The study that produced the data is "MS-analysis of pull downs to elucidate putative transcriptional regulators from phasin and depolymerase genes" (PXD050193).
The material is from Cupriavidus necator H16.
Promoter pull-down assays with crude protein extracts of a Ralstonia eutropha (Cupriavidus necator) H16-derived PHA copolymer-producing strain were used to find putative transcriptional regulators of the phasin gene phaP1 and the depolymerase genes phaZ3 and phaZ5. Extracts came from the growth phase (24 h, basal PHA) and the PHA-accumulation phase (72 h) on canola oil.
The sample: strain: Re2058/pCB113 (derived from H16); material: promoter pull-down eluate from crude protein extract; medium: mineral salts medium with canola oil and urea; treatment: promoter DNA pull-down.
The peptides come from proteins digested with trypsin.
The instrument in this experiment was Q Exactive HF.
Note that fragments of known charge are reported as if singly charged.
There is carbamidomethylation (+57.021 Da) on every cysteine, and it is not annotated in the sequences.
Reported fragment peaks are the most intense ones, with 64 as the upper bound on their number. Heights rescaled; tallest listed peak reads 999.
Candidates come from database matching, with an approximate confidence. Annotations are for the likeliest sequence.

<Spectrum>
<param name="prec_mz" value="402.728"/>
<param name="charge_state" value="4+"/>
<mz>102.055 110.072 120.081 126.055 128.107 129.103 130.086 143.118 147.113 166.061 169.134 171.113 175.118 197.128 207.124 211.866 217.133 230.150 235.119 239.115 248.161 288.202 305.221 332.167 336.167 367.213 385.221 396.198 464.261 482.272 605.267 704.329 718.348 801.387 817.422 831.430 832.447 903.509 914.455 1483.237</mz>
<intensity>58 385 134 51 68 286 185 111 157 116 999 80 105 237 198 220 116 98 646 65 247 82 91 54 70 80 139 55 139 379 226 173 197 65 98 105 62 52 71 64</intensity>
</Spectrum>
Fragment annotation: 147.113: y1; 248.161: y2; 385.221: y3; 482.272: y4; 197.128: b2; 129.103: y1-18; 130.086: y1-17; 230.150: y2-18; 367.213: y3-18; 464.261: y4-18; 169.134: a2; 143.118: internal VA-28; 171.113: internal VA; 207.124: internal PH-28; 235.119: internal PH; 239.115: internal HT; 336.167: internal PHT; 110.072: imm H; 120.081: imm F
First choice: VPVAFRDDLLPHTK, probability 90%
Mods: none
Elemental formula: C74H118N20O20
Calculated monoisotopic mass: 1606.8831 Da
Share of listed intensity explained: 69%
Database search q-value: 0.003
Source protein: Thiol:disulfide interchange protein (H16_A0161, Q0KFA8)
Observed mass: 1606.883 Da